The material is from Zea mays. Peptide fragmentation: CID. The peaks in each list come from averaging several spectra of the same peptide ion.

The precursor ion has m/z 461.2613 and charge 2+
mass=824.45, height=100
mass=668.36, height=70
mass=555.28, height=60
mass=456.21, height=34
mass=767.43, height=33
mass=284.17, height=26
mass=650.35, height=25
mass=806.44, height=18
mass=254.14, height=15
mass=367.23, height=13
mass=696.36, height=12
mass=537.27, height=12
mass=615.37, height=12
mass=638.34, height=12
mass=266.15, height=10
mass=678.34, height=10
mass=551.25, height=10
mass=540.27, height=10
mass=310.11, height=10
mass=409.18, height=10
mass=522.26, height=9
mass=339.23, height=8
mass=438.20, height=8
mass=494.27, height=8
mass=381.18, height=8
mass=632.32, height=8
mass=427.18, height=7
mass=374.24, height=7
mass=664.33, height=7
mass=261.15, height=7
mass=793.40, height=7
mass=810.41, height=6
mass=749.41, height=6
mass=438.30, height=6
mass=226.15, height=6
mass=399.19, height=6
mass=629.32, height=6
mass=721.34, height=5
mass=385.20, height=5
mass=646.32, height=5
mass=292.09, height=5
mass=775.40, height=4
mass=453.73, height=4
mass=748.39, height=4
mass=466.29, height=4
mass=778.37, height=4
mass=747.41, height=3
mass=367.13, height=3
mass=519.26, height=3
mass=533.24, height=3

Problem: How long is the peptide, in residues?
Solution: Residues: 9.

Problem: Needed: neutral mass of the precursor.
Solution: 920.508 Da, i.e. (m/z − 1.00728) × 2.

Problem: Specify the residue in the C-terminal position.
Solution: Lysine, i.e. K.

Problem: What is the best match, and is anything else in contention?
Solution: PGVLVGDHK
Chance of being right: 0.99

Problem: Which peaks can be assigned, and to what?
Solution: 824.45 [y8] | 668.36 [y6] | 555.28 [y5] | 456.21 [y4] | 767.43 [y7] | 284.17 [y2] | 650.35 [y6-H2O] | 806.44 [y8-H2O] | 254.14 [b3] | 367.23 [b4] | 537.27 [y5-H2O] | 638.34 [b7] | 266.15 [y2-H2O] | 310.11 [GDH internal] | 409.18 [VGDH internal] | 339.23 [a4] | 438.20 [y4-H2O] | 381.18 [y3-H2O] | 749.41 [y7-H2O] | 438.30 [a5] | 226.15 [a3] | 399.19 [y3] | 385.20 [LVGD internal] | 775.40 [b8] | 466.29 [b5] | 747.41 [a8]

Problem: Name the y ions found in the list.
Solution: y2, y3, y4, y5, y6, y7 and y8.

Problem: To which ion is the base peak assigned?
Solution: You are looking at y8 at m/z 824.45, which corresponds to the last 8 residues (GVLVGDHK), charge 1+.

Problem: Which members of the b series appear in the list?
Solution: b3, b4, b5, b7 and b8.

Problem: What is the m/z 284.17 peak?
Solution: The ion y2 accounts for m/z 284.17: the last 2 residues (HK), charge 1+.